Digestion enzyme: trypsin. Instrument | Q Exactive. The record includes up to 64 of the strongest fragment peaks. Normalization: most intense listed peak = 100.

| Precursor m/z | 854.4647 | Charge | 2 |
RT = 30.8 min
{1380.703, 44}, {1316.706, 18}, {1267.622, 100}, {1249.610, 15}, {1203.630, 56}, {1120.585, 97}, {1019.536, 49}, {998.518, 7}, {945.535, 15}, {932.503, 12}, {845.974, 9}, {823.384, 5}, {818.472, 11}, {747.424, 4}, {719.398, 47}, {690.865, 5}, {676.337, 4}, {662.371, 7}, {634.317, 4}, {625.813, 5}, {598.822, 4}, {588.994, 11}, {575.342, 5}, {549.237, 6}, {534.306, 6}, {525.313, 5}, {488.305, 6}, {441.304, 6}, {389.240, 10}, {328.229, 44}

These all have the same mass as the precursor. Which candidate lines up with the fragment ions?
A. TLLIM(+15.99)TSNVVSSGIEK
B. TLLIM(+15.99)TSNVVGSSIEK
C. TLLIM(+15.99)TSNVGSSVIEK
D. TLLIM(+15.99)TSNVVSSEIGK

Option C. Matching b and y ions: 12 for A, 12 for B, 15 for C and 11 for D.

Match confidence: 99%
Labelled peaks: b3 328.23, y3 389.24, b4 441.30, y4 488.31, y5 575.34, y12-NH3++ 625.81, y12++ 634.32, y6 662.37, y13++ 690.87, y7 719.40, y8 818.47, y9 932.50, y10 1019.54, y11 1120.59, y12-CH4SO 1203.63, y12-H2O 1249.61, y12 1267.62, y13-CH4SO 1316.71, y13 1380.70